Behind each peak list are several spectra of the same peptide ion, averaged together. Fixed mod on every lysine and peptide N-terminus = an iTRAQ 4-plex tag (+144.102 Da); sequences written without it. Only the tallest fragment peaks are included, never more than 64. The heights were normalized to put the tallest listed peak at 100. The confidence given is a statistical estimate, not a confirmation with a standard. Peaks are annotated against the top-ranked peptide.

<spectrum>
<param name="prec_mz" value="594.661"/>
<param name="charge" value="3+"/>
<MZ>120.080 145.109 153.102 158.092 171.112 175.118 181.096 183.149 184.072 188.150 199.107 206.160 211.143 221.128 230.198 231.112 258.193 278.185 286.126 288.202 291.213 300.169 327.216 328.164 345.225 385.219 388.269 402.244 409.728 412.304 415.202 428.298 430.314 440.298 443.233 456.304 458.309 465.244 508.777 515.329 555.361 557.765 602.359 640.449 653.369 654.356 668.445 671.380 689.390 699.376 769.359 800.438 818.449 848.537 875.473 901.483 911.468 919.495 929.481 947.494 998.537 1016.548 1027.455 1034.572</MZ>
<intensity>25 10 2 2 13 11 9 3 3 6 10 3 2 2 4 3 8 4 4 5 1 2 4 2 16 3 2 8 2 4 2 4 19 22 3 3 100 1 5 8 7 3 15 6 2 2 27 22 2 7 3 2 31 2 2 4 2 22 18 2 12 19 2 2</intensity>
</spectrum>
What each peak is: 175.12 = y1; 288.20 = y2; 402.24 = y3; 515.33 = y4; 602.36 = y5; 769.36 = y6; 557.77 = y9²⁺; 258.19 = b1; 345.23 = b2; 458.31 = b3; 555.36 = b4; 668.45 = b5; 158.09 = y1-NH3; 385.22 = y3-NH3; 671.38 = y6-H3PO4; 818.45 = y7-H3PO4; 409.73 = y7-H3PO4²⁺; 919.50 = y8-H3PO4; 1016.55 = y9-H3PO4; 508.78 = y9-H3PO4²⁺; 327.22 = b2-H2O; 440.30 = b3-H2O; 848.54 = b7-H2O; 230.20 = a1; 430.31 = a3; 640.45 = a5; 171.11 = internal PT-CO; 181.10 = internal PT-H2O; 183.15 = internal LP-CO; 199.11 = internal PT; 211.14 = internal LP; 120.08 = immonium F; 145.11 = cleaved tag
Leading candidate: ISLPLPTFS(ph)SLNLR, fairly confident, 95%
PTMs: phosphorylation on S9; Formula: C76[13C]3H133N19[15N]O24P; Calculated monoisotopic mass: 1780.9610 Da; Explained intensity: 81%; Bond coverage: 11 of 13; Source protein: Vimentin (Vim, P20152); Protein's organism: Mus musculus; Order taken from the database: P6-F8

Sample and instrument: Material from Mus musculus was analysed. Which fragmentation method? HCD.